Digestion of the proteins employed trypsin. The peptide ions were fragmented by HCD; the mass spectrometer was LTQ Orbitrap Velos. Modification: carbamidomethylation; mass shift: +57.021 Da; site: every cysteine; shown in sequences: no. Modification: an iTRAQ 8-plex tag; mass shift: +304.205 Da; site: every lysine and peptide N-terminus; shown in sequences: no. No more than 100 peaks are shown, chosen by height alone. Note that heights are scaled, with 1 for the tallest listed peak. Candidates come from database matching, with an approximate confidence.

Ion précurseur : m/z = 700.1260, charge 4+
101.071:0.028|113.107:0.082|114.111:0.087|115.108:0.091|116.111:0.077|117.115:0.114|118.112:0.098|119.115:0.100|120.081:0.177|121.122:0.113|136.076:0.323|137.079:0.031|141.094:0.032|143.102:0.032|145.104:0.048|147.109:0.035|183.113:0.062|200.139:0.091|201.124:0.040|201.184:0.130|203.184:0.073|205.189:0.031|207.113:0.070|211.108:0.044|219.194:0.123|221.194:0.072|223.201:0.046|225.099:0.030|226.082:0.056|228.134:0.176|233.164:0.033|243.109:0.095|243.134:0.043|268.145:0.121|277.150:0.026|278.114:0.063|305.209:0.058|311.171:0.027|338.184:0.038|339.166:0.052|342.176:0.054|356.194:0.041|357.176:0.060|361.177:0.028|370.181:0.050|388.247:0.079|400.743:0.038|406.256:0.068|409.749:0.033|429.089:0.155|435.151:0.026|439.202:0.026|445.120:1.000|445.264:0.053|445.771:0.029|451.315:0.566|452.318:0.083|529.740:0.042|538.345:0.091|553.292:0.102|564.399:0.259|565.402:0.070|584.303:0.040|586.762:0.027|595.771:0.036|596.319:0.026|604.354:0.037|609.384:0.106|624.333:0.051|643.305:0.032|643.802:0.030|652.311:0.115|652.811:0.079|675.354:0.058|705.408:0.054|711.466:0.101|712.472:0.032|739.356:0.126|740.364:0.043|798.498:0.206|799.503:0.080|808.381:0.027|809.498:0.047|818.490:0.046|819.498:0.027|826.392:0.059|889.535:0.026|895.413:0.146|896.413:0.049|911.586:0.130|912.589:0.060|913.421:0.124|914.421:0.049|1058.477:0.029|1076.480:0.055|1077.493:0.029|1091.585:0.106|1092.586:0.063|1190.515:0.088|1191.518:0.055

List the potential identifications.
TM[Oxidation]ADSSYNLEVQNILSFLK (confident, 99%)

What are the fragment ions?
immonium Q 101.071
reporter 113.107
reporter 114.111
reporter 115.108
reporter 116.111
reporter 117.115
reporter 118.112
reporter 119.115
reporter 121.122
immonium Y 136.076
immonium Y iso1 137.079
tag ion 305.209
int(NLE-H2O) 339.166
int(VQN) 342.176
int(QNI) 356.194
int(NLE) 357.176
b1 406.256
y1 451.315
y1 iso1 452.318
b2 553.292
y2 564.399
y2 iso1 565.402
b3 624.333
b4-CH4SO 675.354
y3 711.466
y3 iso1 712.472
b4 739.356
b4 iso1 740.364
y4 798.498
y4 iso1 799.503
b5-H2O 808.381
b5 826.392
b6-H2O 895.413
b6-H2O iso1 896.413
y5 911.586
y5 iso1 912.589
b6 913.421
b6 iso1 914.421
b7-H2O 1058.477
b7 1076.480
b7 iso1 1077.493
b8 1190.515
b8 iso1 1191.518

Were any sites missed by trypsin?
None were missed.

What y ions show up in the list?
y1, y2, y3, y4 and y5.